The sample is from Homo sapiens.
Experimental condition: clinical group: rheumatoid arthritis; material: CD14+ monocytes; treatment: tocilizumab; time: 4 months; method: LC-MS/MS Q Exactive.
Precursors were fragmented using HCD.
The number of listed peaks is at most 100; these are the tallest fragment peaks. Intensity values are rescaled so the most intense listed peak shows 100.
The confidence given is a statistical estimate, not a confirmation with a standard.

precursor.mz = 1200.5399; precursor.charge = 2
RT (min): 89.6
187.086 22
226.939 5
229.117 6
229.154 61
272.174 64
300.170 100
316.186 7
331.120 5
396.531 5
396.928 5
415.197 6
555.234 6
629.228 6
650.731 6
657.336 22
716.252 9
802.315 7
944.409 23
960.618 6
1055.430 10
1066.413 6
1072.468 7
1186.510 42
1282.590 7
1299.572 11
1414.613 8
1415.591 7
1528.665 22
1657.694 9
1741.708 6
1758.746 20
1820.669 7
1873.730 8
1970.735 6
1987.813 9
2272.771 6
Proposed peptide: LWLDNTENDLNQGDDHGFSPL
Posterior probability: 0.99
PTMs: none; Chemical formula: C104H150N28O38; Calculated monoisotopic mass: 2399.0666 Da
Assigned peaks: int LD = 229.12, y2 = 229.15, a2 = 272.17, b2 = 300.17, y3 = 316.19, int WLD = 415.20, y6 = 657.34, y9 = 944.41, y10-17 = 1055.43, y10 = 1072.47, y11 = 1186.51, y12 = 1299.57, y13 = 1414.61, y14 = 1528.67, y15 = 1657.69, y16-17 = 1741.71, y16 = 1758.75, y18 = 1987.81